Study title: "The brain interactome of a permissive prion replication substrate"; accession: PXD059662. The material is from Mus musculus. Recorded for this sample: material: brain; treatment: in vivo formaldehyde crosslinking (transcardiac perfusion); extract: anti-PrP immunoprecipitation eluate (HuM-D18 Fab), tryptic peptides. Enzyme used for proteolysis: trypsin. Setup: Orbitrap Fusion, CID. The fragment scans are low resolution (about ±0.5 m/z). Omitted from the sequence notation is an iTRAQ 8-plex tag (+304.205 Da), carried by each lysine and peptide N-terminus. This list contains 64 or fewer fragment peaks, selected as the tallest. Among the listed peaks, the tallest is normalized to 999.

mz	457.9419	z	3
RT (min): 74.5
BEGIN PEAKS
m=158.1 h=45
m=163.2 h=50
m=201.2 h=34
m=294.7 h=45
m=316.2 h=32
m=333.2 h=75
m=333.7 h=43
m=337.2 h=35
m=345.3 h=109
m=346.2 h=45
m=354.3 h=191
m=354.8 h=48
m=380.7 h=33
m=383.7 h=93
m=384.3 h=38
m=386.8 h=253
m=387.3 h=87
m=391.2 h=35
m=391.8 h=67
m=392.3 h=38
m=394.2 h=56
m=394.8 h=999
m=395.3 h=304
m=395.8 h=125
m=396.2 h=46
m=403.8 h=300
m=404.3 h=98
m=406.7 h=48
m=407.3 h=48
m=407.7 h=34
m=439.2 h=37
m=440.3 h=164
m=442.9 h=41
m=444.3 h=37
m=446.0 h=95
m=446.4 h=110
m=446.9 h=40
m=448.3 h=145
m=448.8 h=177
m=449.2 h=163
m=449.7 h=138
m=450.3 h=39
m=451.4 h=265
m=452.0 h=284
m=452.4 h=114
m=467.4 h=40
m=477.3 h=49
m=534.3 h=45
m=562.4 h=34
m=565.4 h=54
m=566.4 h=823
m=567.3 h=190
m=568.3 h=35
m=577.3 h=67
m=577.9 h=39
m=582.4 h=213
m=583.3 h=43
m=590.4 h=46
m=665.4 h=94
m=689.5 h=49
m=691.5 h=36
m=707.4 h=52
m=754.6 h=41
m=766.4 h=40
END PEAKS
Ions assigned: 345.3 = b4-H2O(2+), 354.3 = b4(2+), 383.7 = y4(2+), 392.3 = b1, 394.8 = b5-H2O(2+), 403.8 = b5(2+), 440.3 = y5(2+), 451.4 = y1, 566.4 = y2, 567.3 = y2 13C, 665.4 = y3, 707.4 = b4, 766.4 = y4
First choice: STLTVDK (high, 99%)
Precursor error: -14.0 ppm | Bonds covered: 6 of 6 | Neutral mass: 1370.804 Da | Order not fixed by the main ion series: none